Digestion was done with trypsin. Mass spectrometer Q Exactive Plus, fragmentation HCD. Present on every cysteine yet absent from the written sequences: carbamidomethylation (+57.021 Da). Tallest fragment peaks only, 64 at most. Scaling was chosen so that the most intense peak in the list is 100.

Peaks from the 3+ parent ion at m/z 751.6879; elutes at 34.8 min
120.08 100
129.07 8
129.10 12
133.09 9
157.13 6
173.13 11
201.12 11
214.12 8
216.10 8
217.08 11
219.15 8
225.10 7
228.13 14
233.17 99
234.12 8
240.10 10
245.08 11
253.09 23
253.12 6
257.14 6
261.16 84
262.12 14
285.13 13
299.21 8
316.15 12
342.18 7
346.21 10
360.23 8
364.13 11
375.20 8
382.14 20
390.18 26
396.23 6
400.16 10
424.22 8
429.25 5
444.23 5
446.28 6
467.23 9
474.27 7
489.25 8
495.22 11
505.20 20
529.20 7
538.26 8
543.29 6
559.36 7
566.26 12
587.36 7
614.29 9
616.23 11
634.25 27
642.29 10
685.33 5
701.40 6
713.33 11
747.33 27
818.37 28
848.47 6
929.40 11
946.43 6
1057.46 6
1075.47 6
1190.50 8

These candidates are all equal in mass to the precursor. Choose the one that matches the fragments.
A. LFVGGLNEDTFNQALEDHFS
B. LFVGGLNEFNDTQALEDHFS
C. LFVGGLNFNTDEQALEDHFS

C
Matched b and y fragment ions: 12 for A, 12 for B and 15 for C.

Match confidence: confident, 99%
Assigned peaks: {"253.12": "y2", "390.18": "y3", "505.20": "y4", "634.25": "y5", "747.33": "y6", "818.37": "y7", "946.43": "y8", "1075.47": "y9", "1190.50": "y10", "261.16": "b2", "360.23": "b3", "474.27": "b5", "587.36": "b6", "701.40": "b7", "848.47": "b8", "616.23": "y5-H2O", "929.40": "y8-NH3", "1057.46": "y9-H2O", "233.17": "a2", "446.28": "a5", "559.36": "a6", "214.12": "int VGG", "216.10": "int NT", "217.08": "int TD", "225.10": "int DH-CO", "228.13": "int LN", "234.12": "int NF-CO", "245.08": "int DE", "253.09": "int DH", "257.14": "int HF-CO", "262.12": "int NF", "285.13": "int HF", "342.18": "int GGLN", "364.13": "int EDH-H2O", "375.20": "int LNF", "382.14": "int EDH", "400.16": "int DHF", "489.25": "int LNFN", "495.22": "int LEDH", "529.20": "int EDHF", "120.08": "imm(F)"}